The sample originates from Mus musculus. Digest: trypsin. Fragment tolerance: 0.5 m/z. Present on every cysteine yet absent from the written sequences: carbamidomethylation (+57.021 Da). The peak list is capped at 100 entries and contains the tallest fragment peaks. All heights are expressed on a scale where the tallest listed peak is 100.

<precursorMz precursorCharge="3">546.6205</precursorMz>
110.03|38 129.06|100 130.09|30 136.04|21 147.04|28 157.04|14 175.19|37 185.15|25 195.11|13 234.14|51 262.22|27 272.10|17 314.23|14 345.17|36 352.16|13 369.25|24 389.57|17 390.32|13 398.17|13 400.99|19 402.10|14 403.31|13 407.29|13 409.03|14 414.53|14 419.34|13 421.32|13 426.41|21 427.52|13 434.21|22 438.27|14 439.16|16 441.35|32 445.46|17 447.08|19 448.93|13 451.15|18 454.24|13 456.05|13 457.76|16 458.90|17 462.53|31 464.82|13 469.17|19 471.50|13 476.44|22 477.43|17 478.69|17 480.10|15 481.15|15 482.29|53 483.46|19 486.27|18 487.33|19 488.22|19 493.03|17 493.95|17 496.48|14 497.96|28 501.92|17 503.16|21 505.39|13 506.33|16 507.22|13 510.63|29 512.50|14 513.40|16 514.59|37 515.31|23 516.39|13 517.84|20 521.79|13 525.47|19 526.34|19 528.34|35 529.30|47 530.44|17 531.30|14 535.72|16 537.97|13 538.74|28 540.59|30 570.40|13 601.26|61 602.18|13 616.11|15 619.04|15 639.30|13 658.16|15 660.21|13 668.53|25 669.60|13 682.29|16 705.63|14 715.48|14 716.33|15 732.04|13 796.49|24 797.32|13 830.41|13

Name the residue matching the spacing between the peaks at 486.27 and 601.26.
For a gap of 114.99, the match is aspartate (D), with residue mass 115.03.

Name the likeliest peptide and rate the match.
RGSQGDIKQQNGPPR
Certainty: 0.99

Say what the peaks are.
ion	m/z
y1 +R	175.19
y2 +P	272.10
y3 +P	369.25
y4 +G	426.41
y6 +QN	668.53
y7 +Q	796.49
y8++ +K	462.53
b5	486.27
b6 +D	601.26
a1	129.06
b6 isotope	602.18
y7 isotope	797.32

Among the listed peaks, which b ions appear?
b5 and b6.

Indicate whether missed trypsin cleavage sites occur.
2 (after R1 and K8).